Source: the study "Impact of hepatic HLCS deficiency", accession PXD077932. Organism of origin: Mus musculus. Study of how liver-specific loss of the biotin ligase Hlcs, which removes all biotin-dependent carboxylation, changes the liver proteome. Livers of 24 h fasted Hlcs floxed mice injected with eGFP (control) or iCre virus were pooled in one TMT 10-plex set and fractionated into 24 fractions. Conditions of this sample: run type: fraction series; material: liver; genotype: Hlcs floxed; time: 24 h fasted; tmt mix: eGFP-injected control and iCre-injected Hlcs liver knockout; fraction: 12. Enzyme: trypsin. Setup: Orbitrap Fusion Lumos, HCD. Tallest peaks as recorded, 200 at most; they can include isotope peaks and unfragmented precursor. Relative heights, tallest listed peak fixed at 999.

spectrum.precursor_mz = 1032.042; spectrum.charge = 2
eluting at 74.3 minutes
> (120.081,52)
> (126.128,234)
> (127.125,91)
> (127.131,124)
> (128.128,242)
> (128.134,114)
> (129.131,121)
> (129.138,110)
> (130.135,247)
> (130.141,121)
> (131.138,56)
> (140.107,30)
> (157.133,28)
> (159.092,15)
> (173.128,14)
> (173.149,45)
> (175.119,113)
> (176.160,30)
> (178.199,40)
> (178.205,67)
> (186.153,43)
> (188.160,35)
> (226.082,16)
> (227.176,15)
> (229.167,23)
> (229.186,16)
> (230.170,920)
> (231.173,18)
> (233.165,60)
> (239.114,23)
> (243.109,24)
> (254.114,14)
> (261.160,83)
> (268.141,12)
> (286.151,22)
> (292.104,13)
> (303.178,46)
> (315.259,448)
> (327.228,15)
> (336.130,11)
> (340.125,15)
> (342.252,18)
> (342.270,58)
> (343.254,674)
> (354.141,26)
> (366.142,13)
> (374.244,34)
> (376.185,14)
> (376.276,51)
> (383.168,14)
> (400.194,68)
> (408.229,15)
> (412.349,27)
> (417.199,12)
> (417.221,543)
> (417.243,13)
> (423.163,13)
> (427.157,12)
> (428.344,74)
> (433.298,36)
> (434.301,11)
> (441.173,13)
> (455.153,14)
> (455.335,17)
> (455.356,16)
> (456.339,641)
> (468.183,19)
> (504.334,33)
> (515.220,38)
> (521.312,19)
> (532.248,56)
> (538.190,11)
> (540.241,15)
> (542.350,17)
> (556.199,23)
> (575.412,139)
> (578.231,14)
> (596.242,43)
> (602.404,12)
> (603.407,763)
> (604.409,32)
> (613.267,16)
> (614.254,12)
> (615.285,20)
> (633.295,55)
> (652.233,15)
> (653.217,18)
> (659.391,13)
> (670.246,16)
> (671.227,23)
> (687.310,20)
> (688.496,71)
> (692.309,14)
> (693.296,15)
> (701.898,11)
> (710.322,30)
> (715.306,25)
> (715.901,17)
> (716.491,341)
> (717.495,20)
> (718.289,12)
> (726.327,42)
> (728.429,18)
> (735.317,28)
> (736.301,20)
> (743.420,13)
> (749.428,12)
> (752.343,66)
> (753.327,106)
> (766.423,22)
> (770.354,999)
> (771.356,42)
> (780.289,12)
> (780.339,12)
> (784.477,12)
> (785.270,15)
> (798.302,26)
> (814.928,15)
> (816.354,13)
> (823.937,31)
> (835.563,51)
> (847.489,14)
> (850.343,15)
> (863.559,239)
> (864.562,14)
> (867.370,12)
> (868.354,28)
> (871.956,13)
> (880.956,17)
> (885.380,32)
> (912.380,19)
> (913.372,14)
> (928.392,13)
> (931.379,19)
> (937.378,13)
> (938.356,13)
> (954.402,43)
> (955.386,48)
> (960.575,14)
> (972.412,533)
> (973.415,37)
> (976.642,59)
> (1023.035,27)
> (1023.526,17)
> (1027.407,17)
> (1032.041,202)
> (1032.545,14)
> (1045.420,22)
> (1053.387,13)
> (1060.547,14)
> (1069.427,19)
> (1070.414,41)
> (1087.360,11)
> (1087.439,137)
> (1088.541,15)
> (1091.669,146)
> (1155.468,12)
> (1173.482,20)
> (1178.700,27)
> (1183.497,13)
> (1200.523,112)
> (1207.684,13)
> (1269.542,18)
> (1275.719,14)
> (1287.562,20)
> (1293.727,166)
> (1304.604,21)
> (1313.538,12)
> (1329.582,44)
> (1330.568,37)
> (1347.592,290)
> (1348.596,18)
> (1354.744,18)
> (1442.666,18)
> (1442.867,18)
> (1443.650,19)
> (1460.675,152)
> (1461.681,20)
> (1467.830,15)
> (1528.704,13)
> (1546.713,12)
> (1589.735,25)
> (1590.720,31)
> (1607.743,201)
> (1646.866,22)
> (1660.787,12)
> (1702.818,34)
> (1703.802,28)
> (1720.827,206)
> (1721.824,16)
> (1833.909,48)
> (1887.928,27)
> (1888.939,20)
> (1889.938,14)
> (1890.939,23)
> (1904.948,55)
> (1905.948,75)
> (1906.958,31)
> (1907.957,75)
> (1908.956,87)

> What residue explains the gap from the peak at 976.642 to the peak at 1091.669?
Observed 115.027, residue mass 115.027, matched to aspartate (D).

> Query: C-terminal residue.
Arginine, symbol R.

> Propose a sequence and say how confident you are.
[TMT6plex]-ILFIFIDSDHTDNQR - 99%

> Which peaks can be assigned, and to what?
175.119  y1
303.178  y2
417.221  y3
532.248  y4
633.295  y5
770.354  y6
885.380  y7
972.412  y8
1087.439  y9
1200.523  y10
1347.592  y11
1460.675  y12
1607.743  y13
1720.827  y14
343.254  b1
456.339  b2
603.407  b3
716.491  b4
863.559  b5
976.642  b6
1091.669  b7
1178.700  b8
1293.727  b9
715.901  b10 2+
766.423  b11 2+
1646.866  b12
823.937  b12 2+
880.956  b13 2+
286.151  y2-NH3
400.194  y3-NH3
515.220  y4-NH3
615.285  y5-H2O
752.343  y6-H2O
753.327  y6-NH3
867.370  y7-H2O
868.354  y7-NH3
954.402  y8-H2O
955.386  y8-NH3
1069.427  y9-H2O
1070.414  y9-NH3
1183.497  y10-NH3
1329.582  y11-H2O
1330.568  y11-NH3
1442.666  y12-H2O
1443.650  y12-NH3
1589.735  y13-H2O
1590.720  y13-NH3
1702.818  y14-H2O
1275.719  b9-H2O
814.928  b12-H2O 2+
871.956  b13-H2O 2+
315.259  a1
428.344  a2
575.412  a3
688.496  a4
835.563  a5
1023.035  precursor-H2O 2+
1032.041  precursor 2+
233.165  LF-CO internal
239.114  HT internal
243.109  NQ internal
261.160  LF internal
336.130  DHT-H2O internal
340.125  SDH internal
354.141  DHT internal
374.244  LFI internal
376.185  FID internal
408.229  FIF internal
441.173  SDHT internal
455.153  DSDH internal
468.183  HTDN internal
521.312  LFIF internal
120.081  F immonium
230.170  cleaved tag
126.128  tag reporter
127.125  tag reporter
127.131  tag reporter
128.128  tag reporter
128.134  tag reporter
129.131  tag reporter
129.138  tag reporter
130.135  tag reporter
130.141  tag reporter
131.138  tag reporter
231.173  cleaved tag 13C
604.409  b3 13C
717.495  b4 13C
771.356  y6 13C
864.562  b5 13C
973.415  y8 13C
1032.545  precursor 2+ 13C
1348.596  y11 13C
1461.681  y12 13C
1721.824  y14 13C

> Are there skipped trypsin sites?
Missed cleavages: none.

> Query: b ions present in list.
b1, b2, b3, b4, b5, b6, b7, b8, b9, b10, b11, b12 and b13.

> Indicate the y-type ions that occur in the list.
y1, y2, y3, y4, y5, y6, y7, y8, y9, y10, y11, y12, y13 and y14.